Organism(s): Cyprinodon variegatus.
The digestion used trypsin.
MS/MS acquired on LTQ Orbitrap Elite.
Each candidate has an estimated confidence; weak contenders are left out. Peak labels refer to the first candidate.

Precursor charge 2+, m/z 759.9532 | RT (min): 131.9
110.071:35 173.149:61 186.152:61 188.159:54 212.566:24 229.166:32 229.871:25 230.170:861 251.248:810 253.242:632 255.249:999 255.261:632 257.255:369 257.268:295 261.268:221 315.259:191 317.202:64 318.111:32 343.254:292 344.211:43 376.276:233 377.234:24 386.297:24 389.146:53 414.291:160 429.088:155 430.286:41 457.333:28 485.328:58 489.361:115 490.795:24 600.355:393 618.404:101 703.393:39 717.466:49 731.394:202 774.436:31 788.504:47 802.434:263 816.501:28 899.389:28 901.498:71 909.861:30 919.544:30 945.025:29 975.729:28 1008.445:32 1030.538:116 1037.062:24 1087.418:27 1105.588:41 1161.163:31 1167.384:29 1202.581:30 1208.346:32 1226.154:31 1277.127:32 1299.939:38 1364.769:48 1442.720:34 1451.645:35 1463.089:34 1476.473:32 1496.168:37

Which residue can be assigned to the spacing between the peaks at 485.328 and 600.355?
The gap is 115.027, which matches aspartate (D), residue mass 115.027.

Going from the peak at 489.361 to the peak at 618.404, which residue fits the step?
The gap amounts to 129.043; the matching residue is glutamate (E) at residue mass 129.043.

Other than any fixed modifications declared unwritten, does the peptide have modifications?
Yes, the peptide has a TMT 6/10/11-plex tag on the N-terminus and a TMT 6/10/11-plex tag on K10.

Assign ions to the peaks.
  230.170 intact tag
  315.259 a1
  318.111 internal ADM
  343.254 b1
  376.276 y1
  386.297 a2
  389.146 internal AADM
  414.291 b2
  457.333 a3
  485.328 b3
  489.361 y2
  600.355 b4
  618.404 y3
  717.466 y4
  731.394 b5
  774.436 a6
  788.504 y5
  802.434 b6
  901.498 b7
  919.544 y6
  1030.538 b8

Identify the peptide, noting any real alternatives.
[TMT6plex]-LAADMAVELK[TMT6plex]
Confidence: confident